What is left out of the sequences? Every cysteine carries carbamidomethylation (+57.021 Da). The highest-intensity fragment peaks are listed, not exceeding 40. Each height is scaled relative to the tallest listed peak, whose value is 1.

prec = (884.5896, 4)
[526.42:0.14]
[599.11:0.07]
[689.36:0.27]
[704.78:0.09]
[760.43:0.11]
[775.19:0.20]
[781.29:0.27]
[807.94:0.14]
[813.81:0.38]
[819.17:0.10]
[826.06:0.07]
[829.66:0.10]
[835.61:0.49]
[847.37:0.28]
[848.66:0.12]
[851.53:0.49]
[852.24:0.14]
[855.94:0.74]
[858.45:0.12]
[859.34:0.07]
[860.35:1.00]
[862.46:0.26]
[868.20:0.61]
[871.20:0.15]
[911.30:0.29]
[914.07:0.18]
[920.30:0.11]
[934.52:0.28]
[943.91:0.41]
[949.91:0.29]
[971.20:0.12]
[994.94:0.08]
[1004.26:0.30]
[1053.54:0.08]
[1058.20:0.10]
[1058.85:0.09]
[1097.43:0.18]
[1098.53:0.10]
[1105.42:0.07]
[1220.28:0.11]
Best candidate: RS[Phospho]RS[Phospho]HS[Phospho]DNDRPNCSWNTQYSSAYYTSR, long shot, 30%; else RSRS[Phospho]HS[Phospho]DNDRPNCS[Phospho]WNTQYSSAYYTSR, long shot, 15%; else RS[Phospho]RS[Phospho]HSDNDRPNCS[Phospho]WNTQYSSAYYTSR, long shot, 15%; else RS[Phospho]RSHS[Phospho]DNDRPNCS[Phospho]WNTQYSSAYYTSR, long shot, 15%
These differ only in where the modification sits.
Fragment assignments, assuming the first: 526.42 (y4), 599.11 (b9-98^2+), 689.36 (y5), 760.43 (y6), 813.81 (y13^2+ or b18^3+), 835.61 (b19-98^3+), 847.37 (y7), 860.35 (precursor-98^4+), 868.20 (b19^3+), 934.52 (y8), 949.91 (b22^3+), 1004.26 (b23^3+), 1097.43 (y9), 1098.53 (y9 iso1), 1105.42 (b16^2+), 1220.28 (b18^2+)

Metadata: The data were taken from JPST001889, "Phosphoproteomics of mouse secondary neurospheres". Species of origin: Mus musculus. Sample details: material: secondary neurospheres (neural stem cells). Protein cleavage by trypsin. Acquired on LTQ Orbitrap. Expect fragment mass errors of up to 0.5 m/z.